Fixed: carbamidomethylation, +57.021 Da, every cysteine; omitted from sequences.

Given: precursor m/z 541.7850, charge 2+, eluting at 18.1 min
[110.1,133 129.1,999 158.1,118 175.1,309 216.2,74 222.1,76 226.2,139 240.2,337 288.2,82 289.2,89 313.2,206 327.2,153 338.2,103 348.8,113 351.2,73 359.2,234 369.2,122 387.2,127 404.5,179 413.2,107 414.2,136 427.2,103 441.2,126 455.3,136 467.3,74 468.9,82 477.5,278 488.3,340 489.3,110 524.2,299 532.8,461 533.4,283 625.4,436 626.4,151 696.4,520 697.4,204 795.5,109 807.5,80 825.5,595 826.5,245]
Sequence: EKEAHEALR, secure
PTMs: none
Calculated monoisotopic mass: 1081.5516 Da
Precursor mass error: +3.5 ppm
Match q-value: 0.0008
Source protein: Rib72 protein-like protein (Tb10.6k15.2920, Q38AJ5)
Position in protein: 633-641
Neutral mass: 1081.555 Da
Order not shown by the fragments: E6-A7
Fragment ions: imm. H at 110.1; y1-NH3 at 158.1; y1 at 175.1; b2-H2O at 240.2; y2 at 288.2; y5++ at 313.2; y6++ at 348.8; a3 or y3 at 359.2; b3-H2O at 369.2; b3 at 387.2; y7++ at 413.2; b4-NH3 at 441.2; y8++ at 477.5; y4 at 488.3; y4 isotope at 489.3; precursor-H2O++ at 532.8; y5 at 625.4; y5 isotope at 626.4; y6 at 696.4; y6 isotope at 697.4; b7 at 795.5; y7-H2O at 807.5; y7 at 825.5; y7 isotope at 826.5

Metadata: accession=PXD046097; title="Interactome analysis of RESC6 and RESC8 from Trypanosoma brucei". Organism(s): Trypanosoma brucei. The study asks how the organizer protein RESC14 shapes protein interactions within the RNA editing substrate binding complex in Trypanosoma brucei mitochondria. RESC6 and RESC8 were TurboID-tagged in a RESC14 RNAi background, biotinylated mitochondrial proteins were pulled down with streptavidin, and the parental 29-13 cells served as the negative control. Sample conditions: strain: procyclic form 29-13; material: mitochondrial extract; extract: streptavidin pulldown of biotinylated proteins; genotype: RESC8-TurboID, RESC14 RNAi. For digestion, trypsin was used. The fragmentation method was HCD, and the measurements were made on Orbitrap Fusion Lumos. Fragments were measured at unit resolution, so match them within 0.5 m/z.